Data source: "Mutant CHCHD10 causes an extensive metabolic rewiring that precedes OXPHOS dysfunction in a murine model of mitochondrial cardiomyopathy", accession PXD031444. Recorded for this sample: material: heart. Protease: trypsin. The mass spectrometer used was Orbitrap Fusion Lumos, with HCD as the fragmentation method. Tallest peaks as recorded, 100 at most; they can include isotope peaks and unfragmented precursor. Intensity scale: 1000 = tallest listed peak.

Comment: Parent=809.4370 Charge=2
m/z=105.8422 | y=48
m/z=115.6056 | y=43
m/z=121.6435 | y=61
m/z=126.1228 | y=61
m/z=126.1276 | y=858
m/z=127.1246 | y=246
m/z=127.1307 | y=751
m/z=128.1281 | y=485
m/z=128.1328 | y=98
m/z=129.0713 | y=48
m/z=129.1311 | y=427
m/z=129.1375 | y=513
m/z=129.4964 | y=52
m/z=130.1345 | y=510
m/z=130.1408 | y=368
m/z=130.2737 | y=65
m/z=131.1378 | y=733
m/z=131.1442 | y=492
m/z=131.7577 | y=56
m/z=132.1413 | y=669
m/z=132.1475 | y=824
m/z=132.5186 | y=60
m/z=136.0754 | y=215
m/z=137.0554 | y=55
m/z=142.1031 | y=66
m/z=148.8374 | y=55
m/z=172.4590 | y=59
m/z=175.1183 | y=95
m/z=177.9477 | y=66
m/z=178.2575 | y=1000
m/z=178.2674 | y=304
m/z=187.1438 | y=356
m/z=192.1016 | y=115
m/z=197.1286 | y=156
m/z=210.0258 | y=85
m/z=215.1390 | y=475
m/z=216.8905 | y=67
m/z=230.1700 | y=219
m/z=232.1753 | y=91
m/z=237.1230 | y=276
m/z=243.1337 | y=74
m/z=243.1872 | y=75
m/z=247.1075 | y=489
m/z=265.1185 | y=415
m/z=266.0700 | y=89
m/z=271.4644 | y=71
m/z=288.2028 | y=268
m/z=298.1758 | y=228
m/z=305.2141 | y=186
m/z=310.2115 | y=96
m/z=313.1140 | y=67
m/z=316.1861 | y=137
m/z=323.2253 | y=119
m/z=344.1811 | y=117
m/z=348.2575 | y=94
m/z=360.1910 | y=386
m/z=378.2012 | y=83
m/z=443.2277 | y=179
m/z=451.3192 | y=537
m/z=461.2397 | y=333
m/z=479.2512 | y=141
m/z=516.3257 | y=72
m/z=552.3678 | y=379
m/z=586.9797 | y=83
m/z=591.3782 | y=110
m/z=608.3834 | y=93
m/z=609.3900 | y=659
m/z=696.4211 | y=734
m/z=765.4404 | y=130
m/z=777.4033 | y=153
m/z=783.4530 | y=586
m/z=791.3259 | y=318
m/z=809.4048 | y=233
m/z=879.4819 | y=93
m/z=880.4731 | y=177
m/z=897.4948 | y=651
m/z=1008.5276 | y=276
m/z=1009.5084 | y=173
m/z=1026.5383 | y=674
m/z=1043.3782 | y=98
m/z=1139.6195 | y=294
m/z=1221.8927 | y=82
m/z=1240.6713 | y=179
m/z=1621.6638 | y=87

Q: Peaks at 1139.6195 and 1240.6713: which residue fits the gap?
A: That is a gap of 101.0518, so it matches threonine (T) (residue mass 101.0477).

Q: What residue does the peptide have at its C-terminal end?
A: Lysine [K].

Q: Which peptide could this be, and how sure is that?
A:
- YTLTLENSSGTK(tmtpro), 99%

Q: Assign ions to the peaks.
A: 451.3192 y1; 552.3678 y2; 609.3900 y3; 696.4211 y4; 783.4530 y5; 897.4948 y6; 1026.5383 y7; 1139.6195 y8; 1240.6713 y9; 265.1185 b2; 378.2012 b3; 479.2512 b4; 591.3782 y3-H2O; 765.4404 y5-H2O; 879.4819 y6-H2O; 880.4731 y6-NH3; 1008.5276 y7-H2O; 1009.5084 y7-NH3; 247.1075 b2-H2O; 360.1910 b3-H2O; 461.2397 b4-H2O; 237.1230 a2; 187.1438 int. TL-CO; 197.1286 int. TL-H2O; 215.1390 int. TL; 243.1337 int. LE; 298.1758 int. TLT-H2O; 316.1861 int. TLT; 344.1811 int. TLE; 136.0754 imm Y; 305.2141 tag ion; 126.1228 tag reporter; 126.1276 tag reporter; 127.1246 tag reporter; 127.1307 tag reporter; 128.1281 tag reporter; 128.1328 tag reporter; 129.1311 tag reporter; 129.1375 tag reporter; 130.1345 tag reporter; 130.1408 tag reporter; 131.1378 tag reporter; 131.1442 tag reporter; 132.1413 tag reporter; 132.1475 tag reporter

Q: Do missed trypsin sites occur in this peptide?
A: None present.

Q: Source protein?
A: Titin (Ttn, A2ASS6), residues 24800 to 24811 (shared; other genes: 1).

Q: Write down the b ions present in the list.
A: b2, b3 and b4.